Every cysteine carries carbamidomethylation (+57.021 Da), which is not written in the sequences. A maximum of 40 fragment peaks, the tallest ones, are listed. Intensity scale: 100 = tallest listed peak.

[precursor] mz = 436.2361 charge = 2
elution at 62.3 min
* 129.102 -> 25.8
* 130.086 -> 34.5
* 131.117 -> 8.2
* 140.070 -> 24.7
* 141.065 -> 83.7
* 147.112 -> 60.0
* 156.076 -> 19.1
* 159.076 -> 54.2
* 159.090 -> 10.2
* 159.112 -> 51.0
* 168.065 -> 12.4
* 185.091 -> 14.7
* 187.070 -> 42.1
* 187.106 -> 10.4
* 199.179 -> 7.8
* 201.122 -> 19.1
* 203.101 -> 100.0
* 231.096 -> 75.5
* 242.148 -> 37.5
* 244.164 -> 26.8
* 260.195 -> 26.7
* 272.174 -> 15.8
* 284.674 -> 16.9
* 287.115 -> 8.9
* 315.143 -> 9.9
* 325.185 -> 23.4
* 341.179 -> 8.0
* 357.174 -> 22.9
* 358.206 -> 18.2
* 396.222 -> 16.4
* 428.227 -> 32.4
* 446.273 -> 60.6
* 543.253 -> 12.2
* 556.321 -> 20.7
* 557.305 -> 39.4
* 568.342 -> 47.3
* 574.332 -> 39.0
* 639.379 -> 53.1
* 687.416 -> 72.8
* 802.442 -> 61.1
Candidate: SVATLLMH
Est. probability: 0.30
Neutral mass: 870.458 Da
Fragment annotation:
| m/z | ion |
|---|---|
| 156.076 | y1 |
| 159.112 | a2 |
| 187.106 | b2 |
| 287.115 | y2 |
| 341.179 | b4-H2O |

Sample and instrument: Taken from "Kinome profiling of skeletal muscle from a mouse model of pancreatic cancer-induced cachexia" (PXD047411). Organism(s): Mus musculus. Recorded for this sample: strain: C57BL/6J; material: quadriceps muscle; extract: multiplexed kinase inhibitor bead enrichment. Proteins were proteolysed with trypsin. Mass spectrometer Q Exactive HF, fragmentation HCD.